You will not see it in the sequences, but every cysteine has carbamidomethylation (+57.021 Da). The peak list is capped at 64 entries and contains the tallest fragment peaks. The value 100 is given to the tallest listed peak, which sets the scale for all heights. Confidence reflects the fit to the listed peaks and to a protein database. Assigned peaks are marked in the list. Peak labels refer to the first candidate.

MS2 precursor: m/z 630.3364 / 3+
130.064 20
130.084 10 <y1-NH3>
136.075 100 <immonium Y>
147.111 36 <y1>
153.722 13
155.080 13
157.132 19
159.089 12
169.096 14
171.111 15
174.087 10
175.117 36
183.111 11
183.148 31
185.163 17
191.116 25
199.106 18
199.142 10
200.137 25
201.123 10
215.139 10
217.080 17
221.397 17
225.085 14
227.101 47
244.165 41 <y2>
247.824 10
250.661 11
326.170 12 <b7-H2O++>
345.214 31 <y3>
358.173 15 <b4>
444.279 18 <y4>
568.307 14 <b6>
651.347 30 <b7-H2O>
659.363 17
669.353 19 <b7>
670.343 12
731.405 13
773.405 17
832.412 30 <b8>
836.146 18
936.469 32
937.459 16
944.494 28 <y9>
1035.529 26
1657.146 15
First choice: GGKDPLTYIGNSEIVTPK [0.99]
Elemental formula: C84H137N21O28; Mass error: -3.6 ppm; Matched intensity: 39%; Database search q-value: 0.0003; Protein's organism: Nitrospira moscoviensis; Neutral mass: 1887.987 Da

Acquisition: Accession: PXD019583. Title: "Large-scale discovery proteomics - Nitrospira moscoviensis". The sample was obtained from Nitrospira moscoviensis. The sample: run type: fraction series; strain: M-1; genome: NZ_CP011801.1; material: cells; medium: NOB mineral salts medium with nitrite; setting: membrane bioreactor, steady state; extract: soluble protein fraction, high pH reversed-phase fractionated; fraction: high pH fraction 4. Protease used: trypsin. Instrument used: Q Exactive.